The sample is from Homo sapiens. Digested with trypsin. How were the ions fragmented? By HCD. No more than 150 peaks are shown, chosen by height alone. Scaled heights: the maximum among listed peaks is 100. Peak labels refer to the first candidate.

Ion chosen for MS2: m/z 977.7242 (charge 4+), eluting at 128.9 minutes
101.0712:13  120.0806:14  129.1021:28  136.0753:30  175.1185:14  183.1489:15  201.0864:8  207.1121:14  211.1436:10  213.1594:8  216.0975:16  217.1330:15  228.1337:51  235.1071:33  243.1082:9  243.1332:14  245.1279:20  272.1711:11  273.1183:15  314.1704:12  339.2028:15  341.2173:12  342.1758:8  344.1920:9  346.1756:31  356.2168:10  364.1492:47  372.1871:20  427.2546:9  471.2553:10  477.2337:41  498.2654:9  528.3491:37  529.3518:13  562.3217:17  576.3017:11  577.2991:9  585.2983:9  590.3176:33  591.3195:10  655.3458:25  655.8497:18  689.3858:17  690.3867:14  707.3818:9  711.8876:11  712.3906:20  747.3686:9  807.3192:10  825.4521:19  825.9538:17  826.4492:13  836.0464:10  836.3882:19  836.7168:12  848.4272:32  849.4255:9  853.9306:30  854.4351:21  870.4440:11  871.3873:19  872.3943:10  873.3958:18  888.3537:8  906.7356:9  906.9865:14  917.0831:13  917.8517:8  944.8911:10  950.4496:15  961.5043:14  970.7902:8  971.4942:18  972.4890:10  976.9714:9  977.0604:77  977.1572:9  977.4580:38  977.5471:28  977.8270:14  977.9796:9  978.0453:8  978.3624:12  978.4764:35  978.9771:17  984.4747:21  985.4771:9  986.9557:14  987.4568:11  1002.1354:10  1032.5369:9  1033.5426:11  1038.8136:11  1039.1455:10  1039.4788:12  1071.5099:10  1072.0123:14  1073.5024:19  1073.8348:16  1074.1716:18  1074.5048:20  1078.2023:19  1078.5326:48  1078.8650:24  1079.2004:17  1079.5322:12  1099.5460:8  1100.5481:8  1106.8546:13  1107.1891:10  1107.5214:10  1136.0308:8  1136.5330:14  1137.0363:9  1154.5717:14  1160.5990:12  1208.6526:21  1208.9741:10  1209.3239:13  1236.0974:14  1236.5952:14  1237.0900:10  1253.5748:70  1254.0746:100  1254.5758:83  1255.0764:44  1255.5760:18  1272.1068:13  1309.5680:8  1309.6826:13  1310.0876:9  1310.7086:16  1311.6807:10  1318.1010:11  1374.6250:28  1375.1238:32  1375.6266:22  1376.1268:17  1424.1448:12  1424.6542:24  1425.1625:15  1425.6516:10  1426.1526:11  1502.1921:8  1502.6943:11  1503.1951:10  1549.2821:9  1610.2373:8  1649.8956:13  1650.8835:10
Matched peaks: 175.1185 y1, 1253.5748 y20++, 836.0464 y20+++, 1374.6250 y22++, 1502.1921 y25++, 1073.5024 y27+++, 235.1071 b2, 364.1492 b3, 477.2337 b4, 590.3176 b5, 689.3858 b6, 961.5043 b9, 207.1121 a2, 562.3217 a5, 273.1183 int(SQG), 314.1704 int(AEL), 342.1758 int(VNQ), 356.2168 int(ELL), 372.1871 int(VSQG), 427.2546 int(AELL), 101.0712 Q immonium, 120.0806 F immonium, 136.0753 Y immonium, 591.3195 b5 iso1, 690.3867 b6 iso1, 836.3882 y20+++ iso1, 836.7168 y20+++ iso2, 1073.8348 y27+++ iso1, 1074.1716 y27+++ iso2, 1074.5048 y27+++ iso3, 1254.0746 y20++ iso1, 1254.5758 y20++ iso2, 1255.0764 y20++ iso3, 1375.1238 y22++ iso1, 1375.6266 y22++ iso2, 1376.1268 y22++ iso3, 1502.6943 y25++ iso1, 1503.1951 y25++ iso2
Peptide: YAELLVSQGVVNQPEYEEEISKYDKIC(cam)EEAFAR picked at isotope +1
Confidence in the match: 0.85
Organism: Homo sapiens; Neutral mass: 3906.868 Da (M+1 peak)